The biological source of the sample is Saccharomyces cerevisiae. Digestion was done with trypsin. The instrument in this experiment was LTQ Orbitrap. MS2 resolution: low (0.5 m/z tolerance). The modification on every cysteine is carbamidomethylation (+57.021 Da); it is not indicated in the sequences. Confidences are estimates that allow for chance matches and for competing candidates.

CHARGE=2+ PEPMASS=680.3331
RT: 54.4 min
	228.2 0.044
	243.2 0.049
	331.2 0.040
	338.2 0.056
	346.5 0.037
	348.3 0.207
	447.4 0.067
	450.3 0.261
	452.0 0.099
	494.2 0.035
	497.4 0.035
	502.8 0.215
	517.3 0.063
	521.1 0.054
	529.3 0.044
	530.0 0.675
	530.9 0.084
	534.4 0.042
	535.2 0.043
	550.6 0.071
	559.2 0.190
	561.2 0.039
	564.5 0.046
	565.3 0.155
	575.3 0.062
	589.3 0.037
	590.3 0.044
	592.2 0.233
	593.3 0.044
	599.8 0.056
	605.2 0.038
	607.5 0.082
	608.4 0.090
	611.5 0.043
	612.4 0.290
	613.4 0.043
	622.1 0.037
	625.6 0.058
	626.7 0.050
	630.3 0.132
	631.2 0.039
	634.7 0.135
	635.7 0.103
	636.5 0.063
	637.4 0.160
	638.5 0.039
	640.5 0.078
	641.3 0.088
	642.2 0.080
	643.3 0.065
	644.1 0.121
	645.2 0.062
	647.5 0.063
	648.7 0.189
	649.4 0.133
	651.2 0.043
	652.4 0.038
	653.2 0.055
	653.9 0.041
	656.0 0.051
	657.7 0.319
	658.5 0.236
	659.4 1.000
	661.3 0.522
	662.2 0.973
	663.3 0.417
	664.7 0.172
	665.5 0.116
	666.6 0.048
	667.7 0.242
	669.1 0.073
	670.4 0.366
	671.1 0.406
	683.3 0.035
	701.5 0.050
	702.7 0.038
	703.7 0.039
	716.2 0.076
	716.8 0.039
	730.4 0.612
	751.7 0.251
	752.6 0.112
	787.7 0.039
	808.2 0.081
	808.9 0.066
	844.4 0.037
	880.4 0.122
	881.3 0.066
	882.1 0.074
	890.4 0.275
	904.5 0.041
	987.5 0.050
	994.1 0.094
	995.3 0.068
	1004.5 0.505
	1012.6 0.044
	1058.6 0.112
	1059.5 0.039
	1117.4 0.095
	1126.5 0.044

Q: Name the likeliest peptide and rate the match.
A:
- ELINCAPDVNSK - almost certain, 99%

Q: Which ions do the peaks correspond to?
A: {"y3": 348.3, "y4": 447.4, "y6": 659.4, "y7": 730.4, "y8": 890.4, "y9": 1004.5, "y9++": 502.8, "b2": 243.2, "b5": 630.3, "b6": 701.5, "b9": 1012.6, "b10": 1126.5, "y3-NH3": 331.2, "y9-NH3": 987.5, "b3-H2O": 338.2, "b5-H2O": 612.4, "b6-H2O": 683.3, "p-H2O++": 671.1, "b5-H2O iso1": 613.4, "b5 iso1": 631.2}

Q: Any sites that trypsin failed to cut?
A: No site was missed.

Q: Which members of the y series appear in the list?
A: y3, y4, y6, y7, y8 and y9.

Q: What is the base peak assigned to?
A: Identity of m/z 659.4: y6 - the last 6 residues (PDVNSK), charge 1+.

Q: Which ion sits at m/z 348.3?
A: The ion observed at m/z 348.3 is y3. It represents the last 3 residues (NSK), charge 1+.